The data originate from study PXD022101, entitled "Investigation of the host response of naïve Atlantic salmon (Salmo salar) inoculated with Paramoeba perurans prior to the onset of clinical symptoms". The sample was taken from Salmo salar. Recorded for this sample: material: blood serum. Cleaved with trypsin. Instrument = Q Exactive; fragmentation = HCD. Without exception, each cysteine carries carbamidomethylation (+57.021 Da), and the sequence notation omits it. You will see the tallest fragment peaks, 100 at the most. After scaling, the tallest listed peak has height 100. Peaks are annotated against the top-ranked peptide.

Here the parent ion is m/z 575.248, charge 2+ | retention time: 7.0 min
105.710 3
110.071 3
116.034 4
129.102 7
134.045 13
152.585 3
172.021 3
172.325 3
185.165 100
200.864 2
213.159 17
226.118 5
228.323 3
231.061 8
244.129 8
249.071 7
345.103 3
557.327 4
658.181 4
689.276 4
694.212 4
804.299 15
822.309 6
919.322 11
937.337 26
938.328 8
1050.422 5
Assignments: 116.03 is y(1)-H2O | 134.05 is y(1) | 185.17 is a(2) | 213.16 is b(2) | 231.06 is y(2)-H2O | 244.13 is internal DK | 249.07 is y(2) | 345.10 is internal GGDD | 557.33 is b(5) | 694.21 is y(7) | 804.30 is y(8)-H2O | 822.31 is y(8) | 919.32 is y(9)-H2O | 937.34 is y(9) | 1050.42 is y(10)
Peptide candidates:
1) VIDKTGGDDDD 99%
Mods: none
Theoretical neutral mass: 1148.4833 Da
Explained intensity: 83%
Bonds covered: 7 of 10
Residues whose order the peaks leave open: G6-D9